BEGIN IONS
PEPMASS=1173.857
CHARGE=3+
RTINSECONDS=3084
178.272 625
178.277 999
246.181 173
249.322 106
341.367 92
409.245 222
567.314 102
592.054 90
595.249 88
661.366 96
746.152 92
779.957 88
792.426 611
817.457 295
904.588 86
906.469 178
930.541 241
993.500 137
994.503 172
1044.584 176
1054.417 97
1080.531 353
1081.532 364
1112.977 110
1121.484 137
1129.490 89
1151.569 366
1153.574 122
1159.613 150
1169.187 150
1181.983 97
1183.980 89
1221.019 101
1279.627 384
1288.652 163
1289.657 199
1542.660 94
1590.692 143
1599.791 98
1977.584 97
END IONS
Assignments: y2 = 246.181; y3 = 409.245; y5 = 567.314; y7 = 792.426; y8 = 906.469; y9 = 993.500; y10 = 1080.531; y11 = 1151.569; y13 = 1279.627; b5 = 661.366; b7 = 817.457; b8 = 930.541; b9 = 1044.584; b10 = 1159.613; b11 = 1288.652; y10 iso1 = 1081.532; b11 iso1 = 1289.657
Sequence: DLIYRGVLNDENSDDYDNEGAASSNPQSAYVK (confidence 90%)
PTMs: none
Chemical formula: C148H223N41O59
Theoretical neutral mass: 3518.5710 Da
From protein: Structural maintenance of chromosomes protein 1 (SMC1, P32908)
Location: 64-95
Residues the ladder does not order: D1-R5, G6-V7, N12-E19, G20-A21, P26-Q27, S28-A29, V31-K32

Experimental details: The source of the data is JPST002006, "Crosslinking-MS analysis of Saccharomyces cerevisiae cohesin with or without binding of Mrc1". This sample is of Saccharomyces cerevisiae origin. Sample details: material: purified proteins (cohesin, Tof1-Csm3, Chl1); treatment: with Mrc1; extract: size exclusion chromatography crosslink enrichment; fraction: SEC fraction 7. Protein cleavage by trypsin. The instrument used was Orbitrap Fusion Lumos.